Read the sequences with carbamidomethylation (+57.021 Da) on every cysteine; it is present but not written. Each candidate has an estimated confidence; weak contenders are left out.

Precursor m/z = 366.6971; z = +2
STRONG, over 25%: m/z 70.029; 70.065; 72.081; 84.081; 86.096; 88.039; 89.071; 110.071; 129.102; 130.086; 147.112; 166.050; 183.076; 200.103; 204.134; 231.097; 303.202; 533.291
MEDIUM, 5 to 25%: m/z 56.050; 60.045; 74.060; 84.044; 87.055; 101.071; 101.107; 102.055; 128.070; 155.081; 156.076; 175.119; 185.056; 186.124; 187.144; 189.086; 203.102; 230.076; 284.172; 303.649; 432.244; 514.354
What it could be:
* AQTEVGK (prob. 98%)
Modified residues: none
Formula: C30H53N9O12
Calculated mass: 731.3814 Da
Precursor mass error: -2.3 ppm
Explained intensity: 57%
Cleavages seen: 5 of 6
Neutral mass: 731.380 Da
Order not fixed by the main ion series: A1-Q2
Identified fragments: 72.081 -> immonium V | 74.060 -> immonium T | 84.044 -> immonium E-H2O | 84.081 -> immonium K-NH3 | 101.071 -> immonium Q | 101.107 -> immonium K | 102.055 -> immonium E | 129.102 -> y1-H2O | 130.086 -> y1-NH3 | 147.112 -> y1 | 183.076 -> b2-NH3 | 186.124 -> y2-H2O | 200.103 -> b2 | 204.134 -> y2 | 303.202 -> y3 | 432.244 -> y4 | 533.291 -> y5

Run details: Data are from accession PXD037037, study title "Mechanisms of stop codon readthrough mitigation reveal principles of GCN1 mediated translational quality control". The study's record names Caenorhabditis elegans and Homo sapiens. Proteins were digested with trypsin. The spectra come from Q Exactive HF, and fragmentation was by HCD.